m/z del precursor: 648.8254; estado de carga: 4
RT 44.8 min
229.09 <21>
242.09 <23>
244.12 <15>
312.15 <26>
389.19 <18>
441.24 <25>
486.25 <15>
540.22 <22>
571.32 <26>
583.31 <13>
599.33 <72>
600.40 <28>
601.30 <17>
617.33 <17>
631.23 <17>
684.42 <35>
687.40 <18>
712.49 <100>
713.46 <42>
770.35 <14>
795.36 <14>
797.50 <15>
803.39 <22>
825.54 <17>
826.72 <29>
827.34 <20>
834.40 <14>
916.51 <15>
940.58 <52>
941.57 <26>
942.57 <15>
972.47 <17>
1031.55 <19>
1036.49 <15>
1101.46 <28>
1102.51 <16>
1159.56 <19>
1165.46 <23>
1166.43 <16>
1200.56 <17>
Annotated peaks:
- y2, 312.15
- y3, 441.24
- y4, 540.22
- y5, 687.40
- y6, 834.40
- y8, 1036.49
- y9, 1165.46
- y14++, 827.34
- b4, 486.25
- b4++, 244.12
- b5, 599.33
- b6, 712.49
- b7, 825.54
- b8, 940.58
- b21-H2O++, 1200.56
- a6, 684.42
- a7, 797.50
- b5 13C, 600.40
- b6 13C, 713.46
- b8 13C, 941.57
- y9 13C, 1166.43
ID: ERISLLLDPGSFVESDM[Oxidation]FVEHR - 0.99
Modifications: oxidation on M17
Molecular formula: C114H178N30O37S
Calculated mass: 2591.2690 Da
Mass error: +1.4 ppm
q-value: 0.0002
Source protein: Propionyl-CoA carboxylase beta chain, mitochondrial (PCCB, P05166)
Species: Homo sapiens

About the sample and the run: Origin (species): Homo sapiens. Streptavidin-agarose affinity purification of biotinylated proteins from one 15 cm dish; on-bead tryptic digestion; LC-MS/MS on LTQ Orbitrap with 45 or 60 min gradients; MaxQuant analysis. Experimental condition: strain: HEK293A; material: cells; genotype: co-transfected NTD-RRP1B and CTD-PP1g split TurboID; treatment: biotin labeling; time: 4 h biotin labeling; extract: streptavidin affinity purification, on-bead digestion. Enzyme: trypsin. Acquired on LTQ Orbitrap with HCD. The fragment scans are low resolution (about ±0.5 m/z).